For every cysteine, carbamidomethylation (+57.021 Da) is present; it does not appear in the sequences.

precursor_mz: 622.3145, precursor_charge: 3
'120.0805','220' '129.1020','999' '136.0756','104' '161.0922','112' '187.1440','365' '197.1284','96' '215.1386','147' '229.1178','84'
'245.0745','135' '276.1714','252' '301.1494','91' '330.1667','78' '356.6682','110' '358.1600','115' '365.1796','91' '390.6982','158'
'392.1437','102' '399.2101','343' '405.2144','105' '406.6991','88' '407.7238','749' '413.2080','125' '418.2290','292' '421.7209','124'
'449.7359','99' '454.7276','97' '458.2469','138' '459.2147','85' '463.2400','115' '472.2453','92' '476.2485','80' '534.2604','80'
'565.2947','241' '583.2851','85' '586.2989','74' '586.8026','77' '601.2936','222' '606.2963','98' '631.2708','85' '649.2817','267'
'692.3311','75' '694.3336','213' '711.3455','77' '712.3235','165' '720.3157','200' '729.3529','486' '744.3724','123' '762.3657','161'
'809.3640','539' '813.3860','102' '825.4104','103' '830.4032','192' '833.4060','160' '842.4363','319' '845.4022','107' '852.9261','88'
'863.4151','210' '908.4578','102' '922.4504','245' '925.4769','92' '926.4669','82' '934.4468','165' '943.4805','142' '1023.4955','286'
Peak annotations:
y2 +AA: 161.0922
y4 +KE: 418.2290
y5 +F: 565.2947
y6 +E: 694.3336
y7 +D: 809.3640
y8 +L: 922.4504
y9 +T: 1023.4955
b5: 601.2936
b5++: 301.1494
b6 +Q: 729.3529
b6++: 365.1796
b7 +I: 842.4363
b7++: 421.7209
b8 +T: 943.4805
b8++: 472.2453
b10++ +LD: 586.2989
b14++: 852.9261
b5-H2O: 583.2851
b6-H2O: 711.3455
b6-NH3: 712.3235
b6-NH3++: 356.6682
b7-NH3: 825.4104
b7-NH3++: 413.2080
b8-H2O: 925.4769
b8-NH3: 926.4669
b8-H2O++: 463.2400
int. IT-CO: 187.1440
int. IT-H2O: 197.1284
int. IT: 215.1386
int. LD: 229.1178
int. DE: 245.0745
int. FK: 276.1714
int. TLD: 330.1667
int. LDE: 358.1600
int. DEF: 392.1437
int. EFK: 405.2144
int. FKEA: 476.2485
imm(F): 120.0805
b10++ isotope: 586.8026
Call: KNKDDQITLDEFKEAA
Conf.: 0.99
Calculated mass: 1863.9214 Da
Mass error: +0.1 ppm
Matched intensity: 56%
Cleavages seen: 9 of 15
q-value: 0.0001
Order not fixed by the main ion series: K1-D5, K13-E14

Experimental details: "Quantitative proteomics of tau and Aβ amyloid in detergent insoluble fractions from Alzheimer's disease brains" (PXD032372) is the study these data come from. The material is from Homo sapiens. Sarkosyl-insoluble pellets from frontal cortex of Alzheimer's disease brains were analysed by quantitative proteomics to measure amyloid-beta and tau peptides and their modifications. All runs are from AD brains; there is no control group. Sample conditions: material: frontal cortex; clinical group: Alzheimer's disease. Proteins were digested with Lys-N. Mass spectrometer Orbitrap Eclipse, fragmentation HCD.